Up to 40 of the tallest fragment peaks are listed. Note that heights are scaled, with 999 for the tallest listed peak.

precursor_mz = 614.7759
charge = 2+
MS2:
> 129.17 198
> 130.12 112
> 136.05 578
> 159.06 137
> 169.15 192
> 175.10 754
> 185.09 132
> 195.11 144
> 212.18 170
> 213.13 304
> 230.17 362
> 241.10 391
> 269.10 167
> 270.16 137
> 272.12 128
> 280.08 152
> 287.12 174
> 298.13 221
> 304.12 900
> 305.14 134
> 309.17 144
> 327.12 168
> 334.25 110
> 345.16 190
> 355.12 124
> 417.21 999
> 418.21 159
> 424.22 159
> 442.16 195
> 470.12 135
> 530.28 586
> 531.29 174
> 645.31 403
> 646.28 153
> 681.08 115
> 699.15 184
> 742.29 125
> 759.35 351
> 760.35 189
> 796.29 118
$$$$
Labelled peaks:
175.10,y(1) +R
304.12,y(2) +E
417.21,y(3) +I
530.28,y(4) +L
645.31,y(5) +D
759.35,y(6) +N
241.10,b(2) +(-nh3)-QE
298.13,b(3) +G
355.12,b(4) +G
470.12,b(5) +D
699.15,b(7) +ND
287.12,y(2)-NH3
742.29,y(6)-NH3
280.08,b(3)-H2O
681.08,b(7)-H2O
213.13,a(2)
327.12,a(4)
442.16,a(5)
418.21,y(3) 13C
531.29,y(4) 13C
646.28,y(5) 13C
760.35,y(6) 13C
Proposed sequence: (-nh3)-QEGGDNDLIER, 99%
Elemental formula: C49H77N15O22; Mass error: +0.4 ppm; Explained intensity: 68%; Taxon: Mus musculus; Residues whose order the peaks leave open: Q1-E2

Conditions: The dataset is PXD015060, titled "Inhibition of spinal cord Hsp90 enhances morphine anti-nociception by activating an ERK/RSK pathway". Species: Mus musculus. Recorded for this sample: material: spinal cord lysate; extract: SDS-PAGE gel slice, in-gel trypsin digest. Mass spectrometer: Orbitrap Fusion Lumos. Fragment m/z values are accurate only to about 0.5.